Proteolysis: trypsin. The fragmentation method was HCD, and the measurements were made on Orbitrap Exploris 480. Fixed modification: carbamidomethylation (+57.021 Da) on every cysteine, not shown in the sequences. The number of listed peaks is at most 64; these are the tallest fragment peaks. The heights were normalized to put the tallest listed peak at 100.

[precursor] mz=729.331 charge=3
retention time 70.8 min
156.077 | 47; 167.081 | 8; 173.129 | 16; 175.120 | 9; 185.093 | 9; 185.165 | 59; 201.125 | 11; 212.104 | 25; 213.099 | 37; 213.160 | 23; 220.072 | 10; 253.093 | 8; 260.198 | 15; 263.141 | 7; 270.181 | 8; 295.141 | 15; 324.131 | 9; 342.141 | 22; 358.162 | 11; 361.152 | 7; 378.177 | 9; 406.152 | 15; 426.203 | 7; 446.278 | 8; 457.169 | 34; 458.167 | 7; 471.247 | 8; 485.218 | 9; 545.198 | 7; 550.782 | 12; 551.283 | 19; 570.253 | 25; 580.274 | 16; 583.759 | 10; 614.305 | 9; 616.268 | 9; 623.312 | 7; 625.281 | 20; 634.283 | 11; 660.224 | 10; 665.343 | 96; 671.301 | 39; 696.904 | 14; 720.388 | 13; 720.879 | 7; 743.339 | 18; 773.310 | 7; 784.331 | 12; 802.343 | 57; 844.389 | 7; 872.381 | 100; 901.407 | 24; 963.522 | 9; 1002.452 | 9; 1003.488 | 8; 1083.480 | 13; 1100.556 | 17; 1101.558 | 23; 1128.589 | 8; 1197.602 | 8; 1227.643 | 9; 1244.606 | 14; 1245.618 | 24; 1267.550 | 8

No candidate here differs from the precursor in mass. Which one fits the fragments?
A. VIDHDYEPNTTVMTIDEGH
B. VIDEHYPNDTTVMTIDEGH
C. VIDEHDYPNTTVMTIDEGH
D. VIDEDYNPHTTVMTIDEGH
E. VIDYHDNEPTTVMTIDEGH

A; VIDHDYEPNTTVMTIDEGH. Matched b and y fragment ions: 15 for A, 11 for B, 13 for C, 11 for D and 12 for E.

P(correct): 99%
Marked peaks:
| m/z | ion |
|---|---|
| 872.38 | b7 |
| 185.17 | a2 |
| 802.34 | y7 |
| 156.08 | y1 |
| 671.30 | y6 |
| 213.10 | y2 |
| 457.17 | y4 |
| 570.25 | y5 |
| 212.10 | internal PN |
| 901.41 | y8 |
| 213.16 | b2 |
| 342.14 | y3 |
| 743.34 | b6 |
| 580.27 | b5 |
| 173.13 | internal TV-CO |
| 1083.48 | b9 |
| 784.33 | y7-H2O |
| 201.13 | internal TV |
| 634.28 | b11-H2O²⁺ |
| 358.16 | internal IDE |
| 583.76 | b10-H2O²⁺ |
| 485.22 | b8²⁺ |
| 1002.45 | y9 |
| 324.13 | y3-H2O |
| 253.09 | internal DH |
| 844.39 | a7 |
| 545.20 | internal HDYE |